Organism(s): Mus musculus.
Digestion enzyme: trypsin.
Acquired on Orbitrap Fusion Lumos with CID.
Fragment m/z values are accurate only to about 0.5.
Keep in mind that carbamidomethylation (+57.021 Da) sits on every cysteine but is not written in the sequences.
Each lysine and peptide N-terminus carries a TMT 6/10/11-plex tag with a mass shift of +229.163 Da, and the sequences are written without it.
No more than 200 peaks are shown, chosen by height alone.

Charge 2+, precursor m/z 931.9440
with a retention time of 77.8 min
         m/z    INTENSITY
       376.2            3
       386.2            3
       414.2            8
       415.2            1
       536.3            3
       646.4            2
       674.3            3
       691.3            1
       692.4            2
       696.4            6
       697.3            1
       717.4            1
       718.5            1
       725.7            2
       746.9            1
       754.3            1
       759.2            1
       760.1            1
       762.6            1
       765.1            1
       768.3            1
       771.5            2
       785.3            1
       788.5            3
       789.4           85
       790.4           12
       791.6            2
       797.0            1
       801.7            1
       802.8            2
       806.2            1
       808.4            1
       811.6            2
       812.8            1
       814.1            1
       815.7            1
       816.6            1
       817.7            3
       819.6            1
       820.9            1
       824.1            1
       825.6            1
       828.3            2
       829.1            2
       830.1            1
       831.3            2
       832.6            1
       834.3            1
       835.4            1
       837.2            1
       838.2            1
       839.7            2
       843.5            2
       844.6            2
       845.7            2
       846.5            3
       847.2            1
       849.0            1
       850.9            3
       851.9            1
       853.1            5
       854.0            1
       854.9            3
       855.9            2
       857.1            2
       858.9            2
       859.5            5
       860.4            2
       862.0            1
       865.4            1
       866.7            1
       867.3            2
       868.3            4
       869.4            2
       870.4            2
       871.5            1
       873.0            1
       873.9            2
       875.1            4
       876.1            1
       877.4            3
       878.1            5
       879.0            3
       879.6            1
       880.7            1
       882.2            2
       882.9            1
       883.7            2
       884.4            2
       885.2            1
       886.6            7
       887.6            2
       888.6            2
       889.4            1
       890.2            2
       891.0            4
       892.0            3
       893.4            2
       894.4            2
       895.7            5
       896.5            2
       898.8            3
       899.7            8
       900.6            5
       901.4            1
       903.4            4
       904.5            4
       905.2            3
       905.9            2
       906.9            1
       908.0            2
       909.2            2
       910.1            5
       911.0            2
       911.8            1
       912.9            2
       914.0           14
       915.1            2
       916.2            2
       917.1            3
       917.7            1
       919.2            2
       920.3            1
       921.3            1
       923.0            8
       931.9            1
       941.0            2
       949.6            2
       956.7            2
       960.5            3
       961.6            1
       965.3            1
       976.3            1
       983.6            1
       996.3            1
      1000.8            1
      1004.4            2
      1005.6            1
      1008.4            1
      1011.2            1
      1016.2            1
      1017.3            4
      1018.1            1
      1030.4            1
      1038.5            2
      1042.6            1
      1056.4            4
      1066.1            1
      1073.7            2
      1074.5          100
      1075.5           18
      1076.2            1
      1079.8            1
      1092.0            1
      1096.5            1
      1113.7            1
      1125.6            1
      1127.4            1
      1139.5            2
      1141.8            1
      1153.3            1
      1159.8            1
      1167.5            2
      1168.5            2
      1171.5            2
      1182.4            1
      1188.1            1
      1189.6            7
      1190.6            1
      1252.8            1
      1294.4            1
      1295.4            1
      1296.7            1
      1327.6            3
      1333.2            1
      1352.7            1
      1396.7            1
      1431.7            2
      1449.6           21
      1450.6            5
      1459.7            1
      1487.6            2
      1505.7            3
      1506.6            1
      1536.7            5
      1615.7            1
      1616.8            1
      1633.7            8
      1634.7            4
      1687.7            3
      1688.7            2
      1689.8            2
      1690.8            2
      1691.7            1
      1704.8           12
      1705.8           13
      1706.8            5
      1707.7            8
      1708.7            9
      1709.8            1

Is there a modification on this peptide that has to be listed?
No, none.

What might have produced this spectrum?
PSPYDGGTYCCK, 99%

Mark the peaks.
376.2 → y(1)
386.2 → a(2)
414.2 → b(2)
415.2 → b(2) isotope
536.3 → y(2)
646.4 → a(4)
674.3 → b(4)
696.4 → y(3)
697.3 → y(3) isotope
789.4 → b(5)
790.4 → b(5) isotope
846.5 → b(6)
859.5 → y(4)
860.4 → y(4) isotope
903.4 → b(7)
923.0 → precursor-H2O^2+
960.5 → y(5)
961.6 → y(5) isotope
1004.4 → b(8)
1074.5 → y(7)
1075.5 → y(7) isotope
1167.5 → b(9)
1168.5 → b(9) isotope
1189.6 → y(8)
1190.6 → y(8) isotope
1327.6 → b(10)
1449.6 → y(10)
1450.6 → y(10) isotope
1487.6 → b(11)
1536.7 → y(11)